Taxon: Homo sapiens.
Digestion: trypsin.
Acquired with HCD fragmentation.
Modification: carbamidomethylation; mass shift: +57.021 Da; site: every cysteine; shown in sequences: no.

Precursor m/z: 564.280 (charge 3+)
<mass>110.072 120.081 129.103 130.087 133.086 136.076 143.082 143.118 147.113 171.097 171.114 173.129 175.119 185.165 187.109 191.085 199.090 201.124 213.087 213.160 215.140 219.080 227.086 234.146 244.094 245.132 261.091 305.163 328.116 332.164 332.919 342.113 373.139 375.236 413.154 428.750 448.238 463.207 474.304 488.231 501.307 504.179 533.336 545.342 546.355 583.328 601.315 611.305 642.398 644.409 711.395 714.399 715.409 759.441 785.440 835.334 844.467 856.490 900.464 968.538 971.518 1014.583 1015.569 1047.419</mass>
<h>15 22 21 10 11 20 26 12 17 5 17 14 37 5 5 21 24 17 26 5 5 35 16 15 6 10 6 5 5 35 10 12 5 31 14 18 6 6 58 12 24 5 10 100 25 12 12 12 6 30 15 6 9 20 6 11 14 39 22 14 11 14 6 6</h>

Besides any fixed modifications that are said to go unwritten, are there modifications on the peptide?
Nope.

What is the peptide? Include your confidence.
SMLMEQDPDVAVTVR
Estimated probability: 0.90
Also possible: none in contention

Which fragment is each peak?
545.342 y_5+; 474.304 y_4+; 856.490 y_8+; 175.119 y_1+; 332.164 b_3+; 219.080 b_2+; 375.236 y_3+; 644.409 y_6+; 213.087 internal-DP; 191.085 a_2+; 759.441 y_7+; 428.750 y_8++; 201.124 internal-VT; 171.114 internal-VA; 173.129 internal-VT-CO; 143.118 internal-VA-CO; 971.518 y_9+; 835.334 b_7+; 245.132 internal-ML; 244.094 internal-QD; 463.207 b_4+; 1047.419 b_9+; 261.091 internal-ME; 504.179 internal-MEQD; 328.116 internal-DPD; 373.139 internal-EQD

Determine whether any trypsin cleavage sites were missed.
There are none.

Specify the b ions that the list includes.
b2, b3, b4, b7 and b9.

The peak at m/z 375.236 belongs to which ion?
The identity of the m/z 375.236 peak is y_3+: the last 3 residues (TVR), charge 1+.